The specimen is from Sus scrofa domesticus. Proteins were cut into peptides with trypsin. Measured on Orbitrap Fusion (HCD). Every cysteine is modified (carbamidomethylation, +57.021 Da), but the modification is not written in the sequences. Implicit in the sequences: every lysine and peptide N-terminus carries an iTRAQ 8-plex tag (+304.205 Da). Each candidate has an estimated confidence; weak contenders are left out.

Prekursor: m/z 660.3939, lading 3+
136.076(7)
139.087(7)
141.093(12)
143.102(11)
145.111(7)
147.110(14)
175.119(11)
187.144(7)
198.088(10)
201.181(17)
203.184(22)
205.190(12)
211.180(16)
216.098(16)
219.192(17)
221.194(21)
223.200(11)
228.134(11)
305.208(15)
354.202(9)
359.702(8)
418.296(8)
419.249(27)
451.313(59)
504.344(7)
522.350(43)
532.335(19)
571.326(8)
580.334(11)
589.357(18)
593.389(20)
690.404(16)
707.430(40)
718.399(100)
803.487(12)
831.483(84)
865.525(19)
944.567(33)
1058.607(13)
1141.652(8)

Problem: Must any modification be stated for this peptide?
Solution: No, there is none to report.

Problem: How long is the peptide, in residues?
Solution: Residues: 13.

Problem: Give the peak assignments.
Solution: [(451.313, "y1 +K"), (522.350, "y2 +A"), (593.389, "y3 +A"), (707.430, "y4 +N"), (419.249, "b1 +N"), (532.335, "b2 +L"), (589.357, "b3 +G"), (718.399, "b4 +E"), (831.483, "b5 +L"), (944.567, "b6 +I"), (1058.607, "b7 +N"), (690.404, "y4-NH3"), (803.487, "y5-NH3"), (1141.652, "b8-H2O"), (504.344, "a2"), (216.098, "NT internal"), (228.134, "IN internal"), (305.208, "whole tag")]

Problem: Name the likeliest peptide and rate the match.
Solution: NLGELINTLNAAK
ID confidence: near certain, 99%

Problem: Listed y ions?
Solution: y1, y2, y3 and y4.

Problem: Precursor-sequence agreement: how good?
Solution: From the calculated m/z, 660.3964, an error of -3.7 ppm follows.

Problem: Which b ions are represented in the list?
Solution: b1, b2, b3, b4, b5, b6 and b7.

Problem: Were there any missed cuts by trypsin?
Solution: There are none.